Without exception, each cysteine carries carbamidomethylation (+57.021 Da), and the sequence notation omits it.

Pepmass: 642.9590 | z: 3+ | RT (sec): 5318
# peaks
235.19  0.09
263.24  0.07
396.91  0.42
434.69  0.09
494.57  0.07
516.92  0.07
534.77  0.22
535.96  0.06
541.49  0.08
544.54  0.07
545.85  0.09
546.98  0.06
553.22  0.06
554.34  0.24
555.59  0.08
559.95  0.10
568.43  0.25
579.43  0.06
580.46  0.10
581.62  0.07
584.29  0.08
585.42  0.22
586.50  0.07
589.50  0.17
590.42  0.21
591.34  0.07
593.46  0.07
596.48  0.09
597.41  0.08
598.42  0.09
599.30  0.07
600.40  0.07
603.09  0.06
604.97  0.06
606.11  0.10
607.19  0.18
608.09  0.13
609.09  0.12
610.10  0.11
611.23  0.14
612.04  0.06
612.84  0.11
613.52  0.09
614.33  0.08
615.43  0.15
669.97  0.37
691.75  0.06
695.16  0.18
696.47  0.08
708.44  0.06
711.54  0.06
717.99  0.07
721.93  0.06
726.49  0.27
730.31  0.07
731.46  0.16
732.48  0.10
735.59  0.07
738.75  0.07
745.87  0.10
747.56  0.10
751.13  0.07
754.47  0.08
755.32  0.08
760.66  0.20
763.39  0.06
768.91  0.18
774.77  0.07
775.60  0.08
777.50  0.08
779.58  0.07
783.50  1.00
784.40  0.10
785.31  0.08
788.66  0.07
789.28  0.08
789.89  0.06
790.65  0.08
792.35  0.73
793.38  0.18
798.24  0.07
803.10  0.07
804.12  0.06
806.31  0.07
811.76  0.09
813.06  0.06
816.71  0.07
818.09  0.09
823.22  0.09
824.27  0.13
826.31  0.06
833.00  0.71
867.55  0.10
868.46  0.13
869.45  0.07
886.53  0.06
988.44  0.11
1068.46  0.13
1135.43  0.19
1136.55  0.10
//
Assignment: DFVNINREFPACCER
Match confidence: secure
Competing matches: n/a
Mods: only the fixed ones; Share of listed intensity explained: 43%; Bonds covered: 9 of 14; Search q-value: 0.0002; Protein: GEO09033p1 (BcDNA:LP01642, Q9VYV6); Measured neutral mass: 1925.855 Da; Residues whose order the peaks leave open: D1-F2, A11-R15
Peak labels: 695.16 = y5 | 792.35 = y6 | 396.91 = y6(2+) | 1068.46 = y8 | 534.77 = y8(2+) | 612.84 = y9(2+) | 669.97 = y10(2+) | 726.49 = y11(2+) | 783.50 = y12(2+) | 833.00 = y13(2+) | 263.24 = b2 | 589.50 = b5 | 988.44 = b8 | 1135.43 = b9 | 568.43 = b9(2+) | 607.19 = y4-NH3 | 235.19 = a2 | 793.38 = y6 M+1 | 1136.55 = b9 M+1

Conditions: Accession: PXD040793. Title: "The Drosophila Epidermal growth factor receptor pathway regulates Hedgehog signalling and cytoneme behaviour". Sample from Drosophila melanogaster. Recorded for this sample: material: whole larvae; genotype: act-Gal4, Gal80ts > UAS-Ihog-RFP; treatment: RFP-Trap pull-down of Ihog-RFP; time: 18 h transgene expression; extract: RFP-Trap immunoprecipitate. Enzyme used for proteolysis: trypsin. Spectra from LTQ Orbitrap Velos, fragmentation method CID. Expect fragment mass errors of up to 0.5 m/z.